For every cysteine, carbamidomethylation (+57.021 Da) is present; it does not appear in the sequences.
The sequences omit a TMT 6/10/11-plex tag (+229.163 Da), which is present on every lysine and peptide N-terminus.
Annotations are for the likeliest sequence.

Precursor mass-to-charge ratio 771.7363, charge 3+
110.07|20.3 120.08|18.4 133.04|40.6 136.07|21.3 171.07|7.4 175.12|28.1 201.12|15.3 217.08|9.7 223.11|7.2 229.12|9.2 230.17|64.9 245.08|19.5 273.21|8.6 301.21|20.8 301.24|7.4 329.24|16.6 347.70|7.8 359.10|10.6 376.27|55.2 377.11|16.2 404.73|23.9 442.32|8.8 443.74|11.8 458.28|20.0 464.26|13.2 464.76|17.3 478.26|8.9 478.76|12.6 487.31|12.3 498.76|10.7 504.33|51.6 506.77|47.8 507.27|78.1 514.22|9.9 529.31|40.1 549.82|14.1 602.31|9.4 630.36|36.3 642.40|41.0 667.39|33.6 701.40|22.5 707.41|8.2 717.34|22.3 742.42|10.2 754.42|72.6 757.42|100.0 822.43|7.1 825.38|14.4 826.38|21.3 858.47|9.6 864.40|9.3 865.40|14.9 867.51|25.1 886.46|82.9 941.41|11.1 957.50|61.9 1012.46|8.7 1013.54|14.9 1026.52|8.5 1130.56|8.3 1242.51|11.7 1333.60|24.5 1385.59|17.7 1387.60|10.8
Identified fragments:
376.27  y1
504.33  y2
667.39  y3
754.42  y4
867.51  y5
329.24  b1
458.28  b2
529.31  b3
642.40  b4
757.42  b5
886.46  b6
957.50  b7
1333.60  b10
487.31  y2-NH3
301.24  a1
858.47  a6
201.12  int. LS
217.08  int. TD
229.12  int. LD
245.08  int. DE
359.10  int. CTD-H2O
377.11  int. CTD
133.04  immonium C(cam)
136.07  immonium Y
230.17  whole tag
Peptide call: VEALDEACTDLLSYQK
Certainty: 99%
Mods: only the fixed ones; Chemical formula: C95[13C]8H167N21[15N]2O34S; Precursor error: -4.5 ppm; Explained intensity: 57%; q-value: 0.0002; Observed mass: 2312.187 Da
Looks chimeric with: AWDDFFPGSDR/2 at m/z 771.36, with y1 175.12, b3 602.31, b4 717.34, y7 825.38, b5 864.40

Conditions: The peptides result from digestion with trypsin. Fragmentation = HCD.